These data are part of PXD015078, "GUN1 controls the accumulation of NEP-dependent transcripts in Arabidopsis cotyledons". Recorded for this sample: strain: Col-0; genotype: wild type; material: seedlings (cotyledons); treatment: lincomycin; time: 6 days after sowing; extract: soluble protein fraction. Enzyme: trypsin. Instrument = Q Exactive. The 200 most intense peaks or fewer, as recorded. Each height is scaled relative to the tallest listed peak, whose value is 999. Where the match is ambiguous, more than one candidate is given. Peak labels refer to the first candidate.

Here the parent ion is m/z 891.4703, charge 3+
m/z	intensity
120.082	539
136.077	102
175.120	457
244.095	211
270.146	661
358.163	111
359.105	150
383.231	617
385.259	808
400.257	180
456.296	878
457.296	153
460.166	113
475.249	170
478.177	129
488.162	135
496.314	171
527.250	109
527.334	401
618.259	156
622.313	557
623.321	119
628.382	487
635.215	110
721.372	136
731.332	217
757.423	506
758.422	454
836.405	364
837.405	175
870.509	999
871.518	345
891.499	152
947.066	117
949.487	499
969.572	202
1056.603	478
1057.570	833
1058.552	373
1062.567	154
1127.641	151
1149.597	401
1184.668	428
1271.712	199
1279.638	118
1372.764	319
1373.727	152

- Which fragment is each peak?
  175.12 y1, 385.26 y3, 456.30 y4, 527.33 y5, 628.38 y6, 757.42 y7, 870.51 y8, 969.57 y9, 1056.60 y10, 1127.64 y11, 1184.67 y12, 1271.71 y13, 1372.76 y14, 244.10 b2, 618.26 b5, 731.33 b6, 358.16 int IED, 457.30 y4 M+1, 758.42 y7 M+1, 871.52 y8 M+1

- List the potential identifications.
  - DQTC(cam)LIIEDLVTSGASVLETAAPLR (high, 99%)

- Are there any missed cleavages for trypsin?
  Zero.

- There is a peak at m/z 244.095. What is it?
  The signal at m/z 244.095 is annotated b2: the first 2 residues (DQ), charge 1+.

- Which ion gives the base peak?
  The peak at m/z 870.509 is y8: the last 8 residues (LETAAPLR), charge 1+.